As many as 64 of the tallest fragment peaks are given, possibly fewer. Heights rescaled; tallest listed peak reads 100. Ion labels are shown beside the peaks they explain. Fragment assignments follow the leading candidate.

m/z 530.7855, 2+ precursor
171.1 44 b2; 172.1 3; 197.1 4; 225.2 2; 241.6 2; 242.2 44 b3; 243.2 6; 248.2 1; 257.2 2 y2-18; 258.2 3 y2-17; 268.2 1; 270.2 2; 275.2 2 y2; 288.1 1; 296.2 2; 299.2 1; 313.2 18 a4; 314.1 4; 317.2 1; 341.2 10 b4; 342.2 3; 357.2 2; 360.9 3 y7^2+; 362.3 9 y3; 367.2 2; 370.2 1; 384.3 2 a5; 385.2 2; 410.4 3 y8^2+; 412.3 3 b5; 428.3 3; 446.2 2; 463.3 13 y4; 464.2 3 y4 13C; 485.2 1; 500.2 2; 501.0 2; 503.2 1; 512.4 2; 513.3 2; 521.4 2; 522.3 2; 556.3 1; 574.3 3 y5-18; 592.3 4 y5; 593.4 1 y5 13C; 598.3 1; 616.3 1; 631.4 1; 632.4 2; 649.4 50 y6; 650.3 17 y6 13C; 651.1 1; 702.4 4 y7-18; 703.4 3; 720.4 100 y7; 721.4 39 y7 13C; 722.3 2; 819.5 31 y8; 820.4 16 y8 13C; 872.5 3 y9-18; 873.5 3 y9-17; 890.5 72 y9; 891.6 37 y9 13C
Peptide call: AVAVAGETSQK
Chance of being right: 0.99
Lower-ranked matches: -
Precursor error: +0.4 ppm | Intensity explained: 88% | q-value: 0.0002 | Neutral mass: 1059.556 Da

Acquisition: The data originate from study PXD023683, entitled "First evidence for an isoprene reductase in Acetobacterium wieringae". Sample conditions: organism: enrichment culture (Acetobacterium wieringae and Comamonas sp.); material: cells; medium: H2/bicarbonate minimal medium; treatment: isoprene; time: 10 days. Proteins were proteolysed with trypsin. Fragmentation by HCD; spectra measured on Orbitrap Fusion Lumos. Fragment masses are of low resolution, good to about 0.5 m/z.